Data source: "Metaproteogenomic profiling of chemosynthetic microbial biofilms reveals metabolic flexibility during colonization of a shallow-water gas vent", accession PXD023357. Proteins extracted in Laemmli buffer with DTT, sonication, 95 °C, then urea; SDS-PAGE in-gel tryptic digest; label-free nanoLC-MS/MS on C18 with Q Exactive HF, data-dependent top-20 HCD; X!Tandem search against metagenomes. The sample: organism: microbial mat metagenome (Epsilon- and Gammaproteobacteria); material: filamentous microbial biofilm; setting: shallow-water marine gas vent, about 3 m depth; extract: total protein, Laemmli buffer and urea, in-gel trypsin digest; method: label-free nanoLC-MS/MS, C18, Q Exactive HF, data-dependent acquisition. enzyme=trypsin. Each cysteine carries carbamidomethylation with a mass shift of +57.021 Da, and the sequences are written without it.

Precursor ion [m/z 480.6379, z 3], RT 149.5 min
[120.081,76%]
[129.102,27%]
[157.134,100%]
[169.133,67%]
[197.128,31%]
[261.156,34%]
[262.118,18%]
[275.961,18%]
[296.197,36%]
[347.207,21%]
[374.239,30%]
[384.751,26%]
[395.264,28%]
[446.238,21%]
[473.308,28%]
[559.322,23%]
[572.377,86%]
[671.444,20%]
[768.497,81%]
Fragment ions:
  261.156 y2
  374.239 y3
  473.308 y4
  572.377 y5
  671.444 y6
  768.497 y7
  384.751 y7^2
  446.238 b5
  559.322 b6
  129.102 y1-H2O
  157.134 a2
  169.133 internal-PV-CO
  197.128 internal-PV
  262.118 internal-GFG
  296.197 internal-PVV
  395.264 internal-PVVV
  120.081 Imm-F
Peptide: AIGFGLIPVVVINK - confident
Modified residues: none | Monoisotopic mass: 1438.8912 Da | Bonds covered: 8 of 13 | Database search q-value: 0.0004 | Order taken from the database: A1-G5, N13-K14